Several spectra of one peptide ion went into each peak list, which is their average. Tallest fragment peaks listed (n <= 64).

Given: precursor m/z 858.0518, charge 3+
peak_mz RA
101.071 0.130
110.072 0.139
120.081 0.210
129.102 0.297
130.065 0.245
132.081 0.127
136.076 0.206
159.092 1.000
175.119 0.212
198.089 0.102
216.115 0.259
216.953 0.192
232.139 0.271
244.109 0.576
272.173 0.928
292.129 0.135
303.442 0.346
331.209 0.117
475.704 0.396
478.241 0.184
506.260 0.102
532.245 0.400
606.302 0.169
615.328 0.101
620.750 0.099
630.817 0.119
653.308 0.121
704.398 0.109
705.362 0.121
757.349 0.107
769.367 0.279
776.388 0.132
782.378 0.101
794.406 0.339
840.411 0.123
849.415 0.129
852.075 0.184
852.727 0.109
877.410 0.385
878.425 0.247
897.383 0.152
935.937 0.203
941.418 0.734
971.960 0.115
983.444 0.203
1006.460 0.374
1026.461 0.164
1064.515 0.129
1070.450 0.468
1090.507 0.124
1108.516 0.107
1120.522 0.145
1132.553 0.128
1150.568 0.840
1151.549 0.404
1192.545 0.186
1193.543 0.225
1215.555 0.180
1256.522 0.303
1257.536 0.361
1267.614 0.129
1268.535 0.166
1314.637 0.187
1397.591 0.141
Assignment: GWAN[+0.9840]LNTKDTN[+0.9840]VWEGDYQM[+15.9949]VGR
Estimated probability: 40%
Could also be: GWANLN[+0.9840]TKDTN[+0.9840]VWEGDYQM[+15.9949]VGR (confidence 30%); GWAN[+0.9840]LN[+0.9840]TKDTNVWEGDYQM[+15.9949]VGR (confidence 20%)
Same sequence; the site is what is uncertain.
Assigned peaks for the first candidate:
175.119,y(1) +R
232.139,y(2) +G
331.209,y(3) +V
478.241,y(4) +M[+15.9949]
606.302,y(5) +Q
769.367,y(6) +Y
941.418,y(8) +GD
1070.450,y(9) +E
1256.522,y(10) +W
244.109,b(2) +GW
705.362,y(6)-CH4SO
877.410,y(8)-CH4SO
1192.545,y(10)-CH4SO
1006.460,y(17)-H2O 2+
1120.522,y(19)-H2O 2+
983.444,b(9)-H2O
216.115,a(2)
101.071,imm. Q
136.076,imm. Y
159.092,imm. W
878.425,y(8)-CH4SO M+1
1193.543,y(10)-CH4SO M+1
1257.536,y(10) M+1

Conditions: Species: Escherichia coli. Fragmentation | HCD.